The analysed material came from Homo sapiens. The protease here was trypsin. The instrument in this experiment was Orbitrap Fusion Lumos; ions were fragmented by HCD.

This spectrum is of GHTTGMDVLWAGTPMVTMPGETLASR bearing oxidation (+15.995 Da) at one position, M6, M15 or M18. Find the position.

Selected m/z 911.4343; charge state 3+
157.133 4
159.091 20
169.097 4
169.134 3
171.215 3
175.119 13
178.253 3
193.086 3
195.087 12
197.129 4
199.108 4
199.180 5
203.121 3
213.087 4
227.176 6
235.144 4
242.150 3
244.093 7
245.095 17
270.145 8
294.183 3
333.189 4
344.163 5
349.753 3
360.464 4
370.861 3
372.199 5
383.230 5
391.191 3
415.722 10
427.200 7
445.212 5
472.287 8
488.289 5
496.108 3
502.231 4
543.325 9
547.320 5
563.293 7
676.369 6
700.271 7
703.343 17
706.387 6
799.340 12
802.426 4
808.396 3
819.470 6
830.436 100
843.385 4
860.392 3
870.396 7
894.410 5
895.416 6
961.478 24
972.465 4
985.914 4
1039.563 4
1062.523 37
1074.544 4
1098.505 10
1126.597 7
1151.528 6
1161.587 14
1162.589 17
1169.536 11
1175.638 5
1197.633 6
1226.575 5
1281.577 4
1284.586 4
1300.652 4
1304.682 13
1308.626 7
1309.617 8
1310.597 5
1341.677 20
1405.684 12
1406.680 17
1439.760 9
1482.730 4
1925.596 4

Looking at y9+ at 961.478, y10+ at 1062.523 and y11+ at 1161.587, the match is with M15, not with M18. Placement on M15 fits y13++ at 703.343, b8+ at 799.340 and y13+ at 1405.684; placement on M6 does not. Localized to M15: GHTTGMDVLWAGTPM[Oxidation]VTMPGETLASR.

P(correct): 0.99
Peaks accounted for: 175.119 is y1+, 333.189 is y3+, 547.320 is y5+, 830.436 is y8+, 415.722 is y8++, 961.478 is y9+, 1062.523 is y10+, 1161.587 is y11+, 1308.626 is y12+, 1405.684 is y13+, 703.343 is y13++, 195.087 is b2+, 700.271 is b7+, 799.340 is b8+, 1098.505 is b10+, 1169.536 is b11+, 1341.677 is y13-CH4SO+, 894.410 is b9-H2O+, 1151.528 is b11-H2O+, 199.108 is TP internal, 245.095 is PM[Oxidation] internal, 344.163 is PM[Oxidation]V internal, 445.212 is TPM[Oxidation]V internal, 159.091 is imm. W, 895.416 is b9-H2O+ M+1, 1162.589 is y11+ M+1, 1406.680 is y13+ M+1